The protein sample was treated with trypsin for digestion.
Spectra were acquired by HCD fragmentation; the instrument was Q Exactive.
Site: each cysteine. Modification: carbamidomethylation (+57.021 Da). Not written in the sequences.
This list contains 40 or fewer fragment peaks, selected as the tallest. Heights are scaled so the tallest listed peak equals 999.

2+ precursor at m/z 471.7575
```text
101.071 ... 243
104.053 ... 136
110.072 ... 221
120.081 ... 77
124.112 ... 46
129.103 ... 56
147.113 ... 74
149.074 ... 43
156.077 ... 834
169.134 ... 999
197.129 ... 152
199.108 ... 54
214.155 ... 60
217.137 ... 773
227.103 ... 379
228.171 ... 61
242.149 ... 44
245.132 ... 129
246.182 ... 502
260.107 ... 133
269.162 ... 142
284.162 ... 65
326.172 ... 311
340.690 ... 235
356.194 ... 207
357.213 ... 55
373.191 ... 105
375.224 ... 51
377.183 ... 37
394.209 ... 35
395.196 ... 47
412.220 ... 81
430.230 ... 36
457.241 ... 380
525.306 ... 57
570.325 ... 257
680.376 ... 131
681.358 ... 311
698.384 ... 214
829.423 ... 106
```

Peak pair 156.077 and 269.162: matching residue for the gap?
A difference of 113.085 is observed; it matches leucine or isoleucine (L/I), residue mass 113.084.

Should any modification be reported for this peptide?
No modification to report.

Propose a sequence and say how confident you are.
LMQITSLH
Confidence in the match: 99%

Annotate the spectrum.
Imm-Q 101.07
Imm-M 104.05
Imm-H 110.07
y1 156.08
internal-QI-CO 214.16
a2 217.14
internal-QI 242.15
b2 245.13
internal-MQ 260.11
y2 269.16
y6-H2O^2+ 340.69
y3 356.19
b3 373.19
internal-QITS 430.23
y4 457.24
y5 570.33
y6-H2O 680.38
y6-NH3 681.36
y6 698.38
y7 829.42

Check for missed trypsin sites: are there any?
The peptide contains none.

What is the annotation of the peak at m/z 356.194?
The ion y3 gives the peak at m/z 356.194; it corresponds to the last 3 residues (SLH), charge 1+.